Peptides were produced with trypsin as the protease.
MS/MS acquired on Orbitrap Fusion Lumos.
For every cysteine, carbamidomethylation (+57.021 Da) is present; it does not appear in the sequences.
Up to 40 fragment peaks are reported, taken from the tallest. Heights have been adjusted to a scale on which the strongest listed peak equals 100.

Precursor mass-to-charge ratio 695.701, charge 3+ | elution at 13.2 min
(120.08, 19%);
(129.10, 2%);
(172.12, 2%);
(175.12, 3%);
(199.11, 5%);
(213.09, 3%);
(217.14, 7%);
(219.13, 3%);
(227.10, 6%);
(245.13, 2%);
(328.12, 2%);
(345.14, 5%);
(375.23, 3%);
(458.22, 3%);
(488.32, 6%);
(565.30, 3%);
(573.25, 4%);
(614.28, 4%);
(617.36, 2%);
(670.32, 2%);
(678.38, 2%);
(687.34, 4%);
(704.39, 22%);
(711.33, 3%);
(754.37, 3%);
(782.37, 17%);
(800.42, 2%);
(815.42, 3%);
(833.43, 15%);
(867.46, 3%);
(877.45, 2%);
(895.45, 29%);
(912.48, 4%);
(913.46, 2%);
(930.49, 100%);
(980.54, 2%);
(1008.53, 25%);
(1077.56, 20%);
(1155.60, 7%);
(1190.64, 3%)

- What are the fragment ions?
  y1 +R = 175.12 | y3 +SI = 375.23 | y4 +L = 488.32 | y5 +E = 617.36 | y6 +S = 704.39 | y7 +E = 833.43 | y8 +P = 930.49 | y9 +F = 1077.56 | y10 +L = 1190.64 | b6 = 614.28 | b7 +P = 711.33 | b8 +A = 782.37 | b9 +L = 895.45 | b10 +L = 1008.53 | b11 +F = 1155.60 | y7-18 = 815.42 | y8-18 = 912.48 | y8-17 = 913.46 | b2-17 = 199.11 | b9-18 = 877.45 | a8 = 754.37 | a9 = 867.46 | a10 = 980.54 | internal DP = 213.09 | internal PE = 227.10 | internal FP = 245.13 | internal PEGPAL = 565.30 | Imm-F = 120.08

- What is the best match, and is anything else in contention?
  #1 KSDPEGPALLFPESELSIR, secure, 99%